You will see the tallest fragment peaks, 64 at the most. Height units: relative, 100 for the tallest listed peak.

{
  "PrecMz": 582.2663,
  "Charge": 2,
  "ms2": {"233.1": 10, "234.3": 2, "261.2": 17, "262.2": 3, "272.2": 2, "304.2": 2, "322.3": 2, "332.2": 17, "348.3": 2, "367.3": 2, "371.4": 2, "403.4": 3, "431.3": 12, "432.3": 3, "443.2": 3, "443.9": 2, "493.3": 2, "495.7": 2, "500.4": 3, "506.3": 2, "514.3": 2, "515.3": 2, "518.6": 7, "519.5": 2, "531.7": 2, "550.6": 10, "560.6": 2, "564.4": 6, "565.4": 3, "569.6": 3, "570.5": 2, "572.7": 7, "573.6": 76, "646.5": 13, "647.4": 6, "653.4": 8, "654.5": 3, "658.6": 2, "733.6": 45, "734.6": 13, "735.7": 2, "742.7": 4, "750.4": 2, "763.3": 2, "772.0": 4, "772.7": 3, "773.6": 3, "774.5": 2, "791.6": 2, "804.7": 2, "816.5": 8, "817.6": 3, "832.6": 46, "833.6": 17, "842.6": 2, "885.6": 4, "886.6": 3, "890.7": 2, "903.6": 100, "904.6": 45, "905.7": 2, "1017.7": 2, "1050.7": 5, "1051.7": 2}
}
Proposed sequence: LFSYFDEDK
Est. probability: 0.99
Other contenders: none found
Mods: none | Calculated mass: 1162.5183 Da | Bonds covered: 5 of 8 | Measured neutral mass: 1162.518 Da
Identified fragments: {"y4": 506.3, "y5": 653.4, "y6": 816.5, "y7": 903.6, "y8": 1050.7, "b2": 261.2, "b4-H2O": 493.3, "precursor-H2O 2+": 573.6, "y5 isotope": 654.5, "y6 isotope": 817.6, "y7 isotope": 904.6, "y8 isotope": 1051.7}

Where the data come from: Origin (species): Selaginella moellendorffii. Sample details: run type: fraction series; material: green tissue; extract: native protein extract, size exclusion chromatography; fraction: SEC fraction 05. The digest was prepared with trypsin. The instrument in this experiment was Orbitrap Fusion Lumos. Fragments were measured at unit resolution, so match them within 0.5 m/z.